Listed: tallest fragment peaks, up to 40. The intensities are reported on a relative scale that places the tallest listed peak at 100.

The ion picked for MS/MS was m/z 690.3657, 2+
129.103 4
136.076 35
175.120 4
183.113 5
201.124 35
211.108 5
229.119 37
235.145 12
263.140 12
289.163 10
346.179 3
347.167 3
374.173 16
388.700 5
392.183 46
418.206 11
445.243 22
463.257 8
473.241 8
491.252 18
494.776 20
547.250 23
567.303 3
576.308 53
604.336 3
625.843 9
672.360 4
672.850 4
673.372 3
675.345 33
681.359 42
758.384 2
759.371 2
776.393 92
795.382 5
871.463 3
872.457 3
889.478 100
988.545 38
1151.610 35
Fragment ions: y1 +R 175.120, y3 +GG 289.163, y4 +E 418.206, y5 +E 547.250, y6 +K 675.345, y7 +T 776.393, y7^2 388.700, y8 +L 889.478, y8^2 445.243, y9 +V 988.545, y9^2 494.776, y10 +Y 1151.610, y10^2 576.308, y11^2 +V 625.843, b2 +EV 229.119, b3 +Y 392.183, b4 +V 491.252, b5 +L 604.336, y7-H2O 758.384, y7-NH3 759.371, y8-H2O 871.463, y8-NH3 872.457, y10-H2O^2 567.303, b2-H2O 211.108, b3-H2O 374.173, b4-H2O 473.241, a2 201.124, a4 463.257, parent-H2O^2 681.359, int(VY-CO) 235.145, int(VY) 263.140, Imm-Y 136.076
What it could be:
1) EVYVLTKEEGGR [0.99]
Modifications: none
Chemical formula: C60H98N16O21
Calculated monoisotopic mass: 1378.7092 Da
Mass error: +5.5 ppm
Cleavages seen: 10 of 11

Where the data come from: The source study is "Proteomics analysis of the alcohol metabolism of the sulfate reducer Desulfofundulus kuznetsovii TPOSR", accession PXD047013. Species sampled: Desulfofundulus sp. TPOSR. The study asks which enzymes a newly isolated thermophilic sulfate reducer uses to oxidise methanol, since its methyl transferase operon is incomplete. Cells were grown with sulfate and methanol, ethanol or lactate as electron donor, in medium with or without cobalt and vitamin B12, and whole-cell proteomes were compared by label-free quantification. Conditions of this sample: strain: TPOSR (DSM 110707); genome: GCF_011393055.1; material: cells; treatment: lactate (20 mM) as electron donor; time: mid-exponential phase. Protease: trypsin. MS/MS on Orbitrap Exploris 480, fragmentation by HCD.